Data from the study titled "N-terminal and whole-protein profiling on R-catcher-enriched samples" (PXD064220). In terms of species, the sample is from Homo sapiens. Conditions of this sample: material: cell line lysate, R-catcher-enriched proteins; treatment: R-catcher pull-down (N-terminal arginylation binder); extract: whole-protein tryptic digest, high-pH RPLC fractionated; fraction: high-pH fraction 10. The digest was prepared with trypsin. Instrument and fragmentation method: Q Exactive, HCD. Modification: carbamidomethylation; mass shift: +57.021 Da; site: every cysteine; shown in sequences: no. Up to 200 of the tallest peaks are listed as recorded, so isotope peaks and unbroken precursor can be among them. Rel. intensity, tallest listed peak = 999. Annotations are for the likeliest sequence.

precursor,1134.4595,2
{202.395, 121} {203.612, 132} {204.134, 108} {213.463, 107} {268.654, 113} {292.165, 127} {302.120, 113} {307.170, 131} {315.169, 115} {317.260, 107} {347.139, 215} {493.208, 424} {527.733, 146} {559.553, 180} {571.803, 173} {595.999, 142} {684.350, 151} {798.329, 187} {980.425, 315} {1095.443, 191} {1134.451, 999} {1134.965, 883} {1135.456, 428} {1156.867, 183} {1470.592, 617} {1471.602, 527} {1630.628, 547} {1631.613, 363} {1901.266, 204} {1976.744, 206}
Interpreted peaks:
y2 +GK 204.134
y4 +CE 493.208
y8 980.425
y9 +D 1095.443
y12 +PDY 1470.592
y13 +C 1630.628
y16 +CSV 1976.744
b2 +YK 292.165
b6 798.329
y3-H2O 315.169
int CSV 347.139
y12 isotope 1471.602
Likeliest peptide: YKCSVCPDYDLCS[Formyl]VCEGK
ID confidence: 40%